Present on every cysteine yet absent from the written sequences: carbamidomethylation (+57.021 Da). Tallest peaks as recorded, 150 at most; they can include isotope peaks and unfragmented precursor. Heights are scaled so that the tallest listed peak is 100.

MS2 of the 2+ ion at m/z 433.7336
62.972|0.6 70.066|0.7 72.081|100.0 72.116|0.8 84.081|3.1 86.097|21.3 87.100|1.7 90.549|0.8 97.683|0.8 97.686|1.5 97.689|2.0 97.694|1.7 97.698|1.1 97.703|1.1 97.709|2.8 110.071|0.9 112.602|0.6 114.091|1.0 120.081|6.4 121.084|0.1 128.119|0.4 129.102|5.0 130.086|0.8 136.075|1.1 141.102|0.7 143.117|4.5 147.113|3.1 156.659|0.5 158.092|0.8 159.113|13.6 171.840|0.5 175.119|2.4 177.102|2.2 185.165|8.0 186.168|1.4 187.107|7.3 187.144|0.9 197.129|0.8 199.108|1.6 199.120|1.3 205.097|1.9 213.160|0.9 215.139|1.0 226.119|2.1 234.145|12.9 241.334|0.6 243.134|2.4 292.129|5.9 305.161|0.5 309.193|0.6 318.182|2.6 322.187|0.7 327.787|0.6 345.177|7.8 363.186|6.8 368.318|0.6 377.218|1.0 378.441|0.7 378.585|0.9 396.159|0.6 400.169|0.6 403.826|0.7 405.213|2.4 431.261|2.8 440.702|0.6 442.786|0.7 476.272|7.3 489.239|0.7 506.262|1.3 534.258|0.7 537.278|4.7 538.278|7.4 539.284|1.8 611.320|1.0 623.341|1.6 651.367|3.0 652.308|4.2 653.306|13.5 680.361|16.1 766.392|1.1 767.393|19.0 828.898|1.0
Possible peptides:
- VSGFLESK (almost certain)
Modifications: none
Elemental formula: C39H63N9O13
Calculated monoisotopic mass: 865.4545 Da
Cleavages seen: 7 of 7
Taxon: Schistosoma mansoni
Measured neutral mass: 865.453 Da
Order taken from the database: none
Interpreted peaks: y(1) (147.113); y(2) (234.145); y(3) (363.186); y(4) (476.272); y(5) (623.341); y(6) (680.361); y(7) (767.393); b(2) (187.107); y(1)-H2O (129.102); y(1)-NH3 (130.086); y(3)-H2O (345.177); b(3)-H2O (226.119); a(2) (159.113); internal-GF-CO (177.102); internal-GF (205.097); internal-LE-CO (215.139); internal-LE (243.134); internal-SGF (292.129); internal-GFL (318.182); internal-SGFL (405.213); imm V (72.081); imm K-NH3 (84.081); imm L/I (86.097); imm F (120.081); imm L/I iso1 (87.100); imm F iso1 (121.084)

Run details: The sample is from Schistosoma mansoni. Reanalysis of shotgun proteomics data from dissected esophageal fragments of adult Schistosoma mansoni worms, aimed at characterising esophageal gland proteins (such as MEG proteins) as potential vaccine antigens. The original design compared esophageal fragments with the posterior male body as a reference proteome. Sample conditions: material: esophageal fragment of adult worm; time: adult, 45 days after mouse infection. Proteolysis was carried out with trypsin. MS instrument: Q Exactive HF.